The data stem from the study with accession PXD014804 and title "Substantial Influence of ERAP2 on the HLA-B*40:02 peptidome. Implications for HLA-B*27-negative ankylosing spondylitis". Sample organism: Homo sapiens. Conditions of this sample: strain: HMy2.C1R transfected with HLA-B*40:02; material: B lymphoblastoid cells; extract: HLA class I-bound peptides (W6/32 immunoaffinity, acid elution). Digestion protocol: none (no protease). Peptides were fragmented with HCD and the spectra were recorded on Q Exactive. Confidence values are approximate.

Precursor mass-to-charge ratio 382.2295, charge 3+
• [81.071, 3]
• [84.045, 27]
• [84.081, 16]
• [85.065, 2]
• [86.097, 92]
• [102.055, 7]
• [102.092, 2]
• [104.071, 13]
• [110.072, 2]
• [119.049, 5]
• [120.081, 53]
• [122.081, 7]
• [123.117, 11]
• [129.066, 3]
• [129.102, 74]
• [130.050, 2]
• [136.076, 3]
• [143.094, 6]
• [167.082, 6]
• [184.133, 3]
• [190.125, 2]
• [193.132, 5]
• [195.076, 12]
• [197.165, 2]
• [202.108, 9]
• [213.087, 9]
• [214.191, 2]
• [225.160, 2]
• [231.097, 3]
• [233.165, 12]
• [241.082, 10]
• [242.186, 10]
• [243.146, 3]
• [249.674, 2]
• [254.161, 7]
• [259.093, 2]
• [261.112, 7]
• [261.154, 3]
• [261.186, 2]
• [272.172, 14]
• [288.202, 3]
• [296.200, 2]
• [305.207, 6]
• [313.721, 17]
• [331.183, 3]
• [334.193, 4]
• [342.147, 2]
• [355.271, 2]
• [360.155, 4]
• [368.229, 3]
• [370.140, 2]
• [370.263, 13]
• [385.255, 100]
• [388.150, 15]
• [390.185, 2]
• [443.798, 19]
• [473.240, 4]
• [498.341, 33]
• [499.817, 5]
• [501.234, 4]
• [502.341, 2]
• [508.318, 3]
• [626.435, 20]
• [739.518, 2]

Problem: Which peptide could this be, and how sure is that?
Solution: {"EEFLKLPRL": "very strong"}

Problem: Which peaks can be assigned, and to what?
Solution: imm(E-H2O) at 84.05 | imm(K-NH3) at 84.08 | imm(L/I) at 86.10 | a1 at 102.06 | imm(F) at 120.08 | y3++ at 193.13 | internal LK-CO at 214.19 | a2 at 231.10 | b2-H2O at 241.08 | internal LK at 242.19 | y4++ at 249.67 | internal PR at 254.16 | b2 at 259.09 | y2 at 288.20 | y7+++ at 296.20 | y5-NH3++ at 305.21 | y5++ at 313.72 | internal LKL at 355.27 | y3-NH3 at 368.23 | y6++ at 370.26 | y3 at 385.26 | b3-H2O at 388.15 | y7++ at 443.80 | y4 at 498.34 | b4-H2O at 501.23 | internal FLKL at 502.34 | y8++ at 508.32 | y5 at 626.44 | y6 at 739.52